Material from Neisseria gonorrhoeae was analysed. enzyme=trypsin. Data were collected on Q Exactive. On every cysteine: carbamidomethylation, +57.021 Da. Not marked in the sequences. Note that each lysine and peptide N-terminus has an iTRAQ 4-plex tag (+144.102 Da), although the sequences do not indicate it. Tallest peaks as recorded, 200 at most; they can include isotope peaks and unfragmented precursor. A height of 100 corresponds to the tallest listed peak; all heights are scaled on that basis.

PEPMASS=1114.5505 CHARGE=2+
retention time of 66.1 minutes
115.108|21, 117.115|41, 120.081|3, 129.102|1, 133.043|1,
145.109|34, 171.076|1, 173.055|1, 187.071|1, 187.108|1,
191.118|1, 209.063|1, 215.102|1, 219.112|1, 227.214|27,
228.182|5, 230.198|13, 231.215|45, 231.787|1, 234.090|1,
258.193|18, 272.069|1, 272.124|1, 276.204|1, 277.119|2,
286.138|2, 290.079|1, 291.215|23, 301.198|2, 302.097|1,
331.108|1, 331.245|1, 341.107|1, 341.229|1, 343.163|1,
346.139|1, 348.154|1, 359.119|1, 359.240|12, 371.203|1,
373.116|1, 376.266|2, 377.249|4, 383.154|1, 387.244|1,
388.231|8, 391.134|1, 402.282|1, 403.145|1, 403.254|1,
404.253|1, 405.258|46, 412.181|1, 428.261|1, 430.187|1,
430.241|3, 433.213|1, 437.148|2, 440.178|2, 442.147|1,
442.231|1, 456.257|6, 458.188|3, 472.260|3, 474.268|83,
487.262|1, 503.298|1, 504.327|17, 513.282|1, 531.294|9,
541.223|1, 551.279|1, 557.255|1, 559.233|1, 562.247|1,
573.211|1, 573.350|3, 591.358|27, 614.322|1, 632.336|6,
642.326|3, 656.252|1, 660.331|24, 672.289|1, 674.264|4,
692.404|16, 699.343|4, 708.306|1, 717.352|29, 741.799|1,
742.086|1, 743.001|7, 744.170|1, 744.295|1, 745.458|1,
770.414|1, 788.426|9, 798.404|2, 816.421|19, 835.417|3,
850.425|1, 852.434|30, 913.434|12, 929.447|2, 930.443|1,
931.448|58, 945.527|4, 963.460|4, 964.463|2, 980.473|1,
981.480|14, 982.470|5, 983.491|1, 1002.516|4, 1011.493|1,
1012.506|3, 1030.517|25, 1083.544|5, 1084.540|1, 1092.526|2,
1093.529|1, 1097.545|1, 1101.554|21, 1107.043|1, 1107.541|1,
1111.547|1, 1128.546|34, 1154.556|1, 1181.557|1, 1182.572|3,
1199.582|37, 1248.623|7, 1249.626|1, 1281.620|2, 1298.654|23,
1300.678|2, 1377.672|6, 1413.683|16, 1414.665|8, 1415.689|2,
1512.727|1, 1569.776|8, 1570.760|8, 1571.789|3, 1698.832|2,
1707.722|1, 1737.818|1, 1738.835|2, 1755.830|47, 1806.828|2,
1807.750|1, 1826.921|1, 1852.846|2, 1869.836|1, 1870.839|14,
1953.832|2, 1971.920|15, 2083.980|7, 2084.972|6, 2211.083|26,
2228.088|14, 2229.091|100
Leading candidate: LTNGEGVDVAFECTSVNK - strong
Elemental formula: C89[13C]6H154N24[15N]2O33S
Calculated mass: 2227.1034 Da
Precursor mass error: -7.6 ppm
Cleavages seen: 15 of 17
From protein: (R,R)-butanediol dehydrogenase (budC, Q5FA46)
Species: Neisseria gonorrhoeae
Precursor neutral mass: 2227.086 Da
Marked peaks: 115.108 reporter ion, 117.115 reporter ion, 120.081 immonium F, 133.043 immonium C(cam), 145.109 whole tag, 230.198 a1, 258.193 b1, 272.124 GVD internal, 286.138 EGV internal, 291.215 y1, 331.245 a2, 341.229 b2-H2O, 343.163 GEGV internal, 348.154 AFE internal, 359.240 b2, 388.231 y2-NH3, 405.258 y2, 437.148 FEC internal, 456.257 b3-NH3, 504.327 y3, 513.282 b4-NH3, 573.350 y4-H2O, 591.358 y4, 642.326 b5-NH3, 692.404 y5, 699.343 b6-NH3, 798.404 b7-NH3, 835.417 y6-NH3, 852.434 y6, 913.434 b8-NH3, 963.460 y7-H2O, 964.463 y7-H2O isotope, 981.480 y7, 1012.506 b9-NH3, 1083.544 b10-NH3, 1084.540 b10-NH3 isotope, 1128.546 y8, 1199.582 y9, 1281.620 y10-NH3, 1298.654 y10, 1413.683 y11, 1569.776 y13, 1737.818 y15-H2O, 1738.835 y15-H2O isotope, 1755.830 y15, 1806.828 b16-NH3, 1852.846 y16-NH3